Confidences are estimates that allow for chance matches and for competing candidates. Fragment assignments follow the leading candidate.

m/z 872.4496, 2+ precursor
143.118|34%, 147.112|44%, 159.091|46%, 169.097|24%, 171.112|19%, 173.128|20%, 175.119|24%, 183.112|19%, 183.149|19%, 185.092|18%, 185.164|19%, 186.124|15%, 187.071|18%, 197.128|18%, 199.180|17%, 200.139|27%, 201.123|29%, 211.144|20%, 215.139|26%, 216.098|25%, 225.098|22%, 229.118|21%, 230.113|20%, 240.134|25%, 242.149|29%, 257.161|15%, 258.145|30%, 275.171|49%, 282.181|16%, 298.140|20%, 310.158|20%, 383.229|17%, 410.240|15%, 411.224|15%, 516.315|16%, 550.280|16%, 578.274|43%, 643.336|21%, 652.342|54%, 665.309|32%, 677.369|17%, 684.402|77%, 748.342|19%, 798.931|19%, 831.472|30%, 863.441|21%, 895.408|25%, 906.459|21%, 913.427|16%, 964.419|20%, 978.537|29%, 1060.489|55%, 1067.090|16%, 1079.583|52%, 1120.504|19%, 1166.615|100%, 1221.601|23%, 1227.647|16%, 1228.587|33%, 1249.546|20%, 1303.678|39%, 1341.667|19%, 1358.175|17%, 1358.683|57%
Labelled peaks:
* 147.112 = y1 +K
* 275.171 = y3 +GA
* 516.315 = y5 +LQ
* 684.402 = y7 +PA
* 831.472 = y8 +F
* 978.537 = y9 +F
* 1079.583 = y10 +T
* 1166.615 = y11 +S
* 1303.678 = y12 +H
* 652.342 = y12 2+
* 578.274 = b5
* 665.309 = b6 +S
* 913.427 = b8 +TF
* 1060.489 = b9 +F
* 1228.587 = b11 +PA
* 1341.667 = b12 +L
* 200.139 = y2-H2O
* 201.123 = y2-NH3
* 257.161 = y3-H2O
* 258.145 = y3-NH3
* 643.336 = y12-H2O 2+
* 748.342 = b7-H2O
* 895.408 = b8-H2O
* 550.280 = a5
* 863.441 = prec-H2O 2+
* 169.097 = PA internal
* 225.098 = HS internal
* 242.149 = LQ internal
* 282.181 = PAL internal
* 410.240 = PALQ internal
Sequences that fit:
- C(+39.99)ALIHSTFFPALQGAK - 70%
Observed mass: 1742.885 Da

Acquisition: Sample species: Drosophila melanogaster. Conditions of this sample: material: ovary; genotype: transgenic Zucchini-TurboID; treatment: bait: Zucchini-TurboID; extract: streptavidin-enriched biotinylated peptides. The digest was prepared with trypsin. Fragment spectra were generated by HCD and measured on Orbitrap Eclipse.